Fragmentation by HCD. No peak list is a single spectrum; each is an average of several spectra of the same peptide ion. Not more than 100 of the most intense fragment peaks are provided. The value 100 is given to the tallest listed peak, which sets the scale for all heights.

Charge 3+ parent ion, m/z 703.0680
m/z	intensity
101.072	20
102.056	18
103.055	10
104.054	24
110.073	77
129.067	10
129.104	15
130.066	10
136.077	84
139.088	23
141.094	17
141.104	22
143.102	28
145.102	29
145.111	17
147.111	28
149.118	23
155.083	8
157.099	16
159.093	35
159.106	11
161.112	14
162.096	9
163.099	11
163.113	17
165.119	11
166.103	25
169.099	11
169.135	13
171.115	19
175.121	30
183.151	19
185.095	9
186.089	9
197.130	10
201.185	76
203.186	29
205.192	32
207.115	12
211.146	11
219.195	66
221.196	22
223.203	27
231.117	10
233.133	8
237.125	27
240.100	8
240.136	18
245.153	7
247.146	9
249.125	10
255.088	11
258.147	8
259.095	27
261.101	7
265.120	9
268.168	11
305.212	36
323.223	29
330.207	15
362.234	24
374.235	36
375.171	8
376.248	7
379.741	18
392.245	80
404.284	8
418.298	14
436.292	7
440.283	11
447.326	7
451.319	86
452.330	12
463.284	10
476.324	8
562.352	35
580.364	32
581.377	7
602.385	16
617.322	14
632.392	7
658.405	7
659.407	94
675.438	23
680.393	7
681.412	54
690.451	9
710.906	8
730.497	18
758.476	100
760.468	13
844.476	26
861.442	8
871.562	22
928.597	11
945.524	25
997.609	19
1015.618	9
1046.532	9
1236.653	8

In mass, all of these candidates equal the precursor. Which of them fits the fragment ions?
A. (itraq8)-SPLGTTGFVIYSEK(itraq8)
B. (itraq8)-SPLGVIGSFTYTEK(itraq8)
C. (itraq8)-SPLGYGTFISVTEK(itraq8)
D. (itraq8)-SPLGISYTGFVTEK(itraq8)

Option B. Number of matched b and y ions: 6 for A, 12 for B, 6 for C and 6 for D.

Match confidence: very strong, 99%
Annotation: immonium E at 102.056 | immonium Y at 136.077 | int(IGS-H2O) at 240.136 | int(IGS) at 258.147 | int(PLG) at 268.168 | tag ion at 305.212 | b1 at 392.245 | y1 at 451.319 | y1 isotope at 452.330 | y2-H2O at 562.352 | y2 at 580.364 | y2 isotope at 581.377 | b3 at 602.385 | b4 at 659.407 | y3 at 681.412 | b5 at 758.476 | y4 at 844.476 | b6 at 871.562 | y5 at 945.524 | b8-H2O at 997.609 | b8 at 1015.618 | y8 at 1236.653